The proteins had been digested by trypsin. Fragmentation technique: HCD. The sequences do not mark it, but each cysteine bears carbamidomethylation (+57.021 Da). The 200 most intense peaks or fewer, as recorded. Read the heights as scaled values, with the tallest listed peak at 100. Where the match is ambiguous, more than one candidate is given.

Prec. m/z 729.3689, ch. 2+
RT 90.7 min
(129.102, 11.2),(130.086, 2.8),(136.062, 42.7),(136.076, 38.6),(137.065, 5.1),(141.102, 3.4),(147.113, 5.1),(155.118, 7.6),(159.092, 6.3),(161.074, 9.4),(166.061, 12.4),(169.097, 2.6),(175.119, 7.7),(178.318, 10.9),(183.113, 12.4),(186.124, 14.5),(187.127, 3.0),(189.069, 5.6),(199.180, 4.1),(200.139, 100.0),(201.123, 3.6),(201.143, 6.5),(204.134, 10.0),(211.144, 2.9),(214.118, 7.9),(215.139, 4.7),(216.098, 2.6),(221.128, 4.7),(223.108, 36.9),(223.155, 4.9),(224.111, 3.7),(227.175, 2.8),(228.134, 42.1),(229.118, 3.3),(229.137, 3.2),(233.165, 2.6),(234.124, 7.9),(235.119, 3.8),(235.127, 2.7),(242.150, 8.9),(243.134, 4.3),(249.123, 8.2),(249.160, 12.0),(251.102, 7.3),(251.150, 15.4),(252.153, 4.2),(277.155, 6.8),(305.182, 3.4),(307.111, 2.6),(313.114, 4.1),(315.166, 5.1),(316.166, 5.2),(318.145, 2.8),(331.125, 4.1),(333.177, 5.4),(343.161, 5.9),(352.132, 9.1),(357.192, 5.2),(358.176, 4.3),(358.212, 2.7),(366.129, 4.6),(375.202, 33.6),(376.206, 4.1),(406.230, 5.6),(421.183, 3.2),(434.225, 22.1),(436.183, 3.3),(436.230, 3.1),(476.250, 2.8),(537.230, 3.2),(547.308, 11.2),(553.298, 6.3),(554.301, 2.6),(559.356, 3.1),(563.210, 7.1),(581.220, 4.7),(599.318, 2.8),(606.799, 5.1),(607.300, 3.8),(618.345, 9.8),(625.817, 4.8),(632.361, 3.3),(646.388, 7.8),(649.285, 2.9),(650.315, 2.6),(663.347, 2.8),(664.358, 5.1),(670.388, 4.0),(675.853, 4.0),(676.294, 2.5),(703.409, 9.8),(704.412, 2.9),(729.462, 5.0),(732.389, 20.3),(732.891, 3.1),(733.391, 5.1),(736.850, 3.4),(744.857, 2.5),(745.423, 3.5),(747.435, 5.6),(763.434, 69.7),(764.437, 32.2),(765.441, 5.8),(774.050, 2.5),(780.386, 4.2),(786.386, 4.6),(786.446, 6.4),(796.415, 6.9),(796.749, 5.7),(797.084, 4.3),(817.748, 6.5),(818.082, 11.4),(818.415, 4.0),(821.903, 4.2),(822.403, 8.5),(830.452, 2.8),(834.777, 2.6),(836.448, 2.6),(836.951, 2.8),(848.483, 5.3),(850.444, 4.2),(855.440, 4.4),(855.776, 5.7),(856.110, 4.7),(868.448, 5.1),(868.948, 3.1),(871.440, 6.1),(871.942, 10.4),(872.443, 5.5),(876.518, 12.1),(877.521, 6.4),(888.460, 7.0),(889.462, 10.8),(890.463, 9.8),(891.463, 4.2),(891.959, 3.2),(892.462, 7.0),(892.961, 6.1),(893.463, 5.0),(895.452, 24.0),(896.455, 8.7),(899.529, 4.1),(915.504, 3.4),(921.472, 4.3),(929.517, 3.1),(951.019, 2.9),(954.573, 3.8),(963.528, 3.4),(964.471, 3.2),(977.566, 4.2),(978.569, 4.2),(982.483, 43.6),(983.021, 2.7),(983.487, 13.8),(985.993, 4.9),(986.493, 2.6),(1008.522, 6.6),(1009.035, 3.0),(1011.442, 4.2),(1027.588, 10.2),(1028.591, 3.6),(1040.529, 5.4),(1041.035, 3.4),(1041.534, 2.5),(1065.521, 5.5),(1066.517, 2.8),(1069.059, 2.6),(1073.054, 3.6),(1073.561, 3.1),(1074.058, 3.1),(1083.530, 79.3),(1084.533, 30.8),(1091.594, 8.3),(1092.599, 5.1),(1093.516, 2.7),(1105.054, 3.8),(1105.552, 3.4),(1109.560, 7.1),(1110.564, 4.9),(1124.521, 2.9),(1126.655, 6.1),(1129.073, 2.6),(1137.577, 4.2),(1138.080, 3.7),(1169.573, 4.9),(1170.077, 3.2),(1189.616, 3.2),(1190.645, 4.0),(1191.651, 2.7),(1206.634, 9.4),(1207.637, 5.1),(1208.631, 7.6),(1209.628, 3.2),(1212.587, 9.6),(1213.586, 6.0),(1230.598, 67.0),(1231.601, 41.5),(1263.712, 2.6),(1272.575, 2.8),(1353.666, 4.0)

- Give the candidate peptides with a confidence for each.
  1. NLFTSYNALTEGK | confident

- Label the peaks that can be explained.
  a2+ at 200.14 | y10+ at 1083.53 | y11+ at 1230.60 | y9+ at 982.48 | b2+ at 228.13 | y11+ isotope at 1231.60 | Y immonium at 136.08 | internal-SY-CO at 223.11 | b3+ at 375.20 | y10+ isotope at 1084.53 | y8+ at 895.45 | y4+ at 434.23 | y7+ at 732.39 | y2-H2O+ at 186.12 | y9+ isotope at 983.49 | y5+ at 547.31 | y1-H2O+ at 129.10 | y2+ at 204.13 | y6+ at 618.35 | y11-H2O+ at 1212.59 | y8+ isotope at 896.46 | internal-FT at 249.12 | internal-SY at 251.10 | a2+ isotope at 201.14 | y11-H2O+ isotope at 1213.59 | y10-H2O+ at 1065.52 | y3+ at 333.18 | b3-H2O+ at 357.19 | y1+ at 147.11 | y11-H2O++ at 606.80 | y3-H2O+ at 315.17 | y7+ isotope at 733.39 | internal-FT-CO at 221.13 | internal-LT at 215.14 | b3-NH3+ at 358.18 | b3+ isotope at 376.21 | y11-H2O++ isotope at 607.30 | internal-SY-CO isotope at 224.11 | internal-SYNA at 436.18 | y9-H2O+ at 964.47 | b2+ isotope at 229.14 | y2-H2O+ isotope at 187.13 | y10-H2O+ isotope at 1066.52 | y1-NH3+ at 130.09 | b4+ at 476.25
Apparently also in the isolation window: GMYLLEEDTKEAAHHVQLM(ox)GSGTILR, charge 4, m/z 729.62; its peaks: y1+ at 175.12 | b2+ at 189.07 | b3+ at 352.13 | y5+ at 559.36 | y6+ at 646.39 | y7+ at 703.41 | y8+ at 850.44 | y9+ at 963.53 | y10+ at 1091.59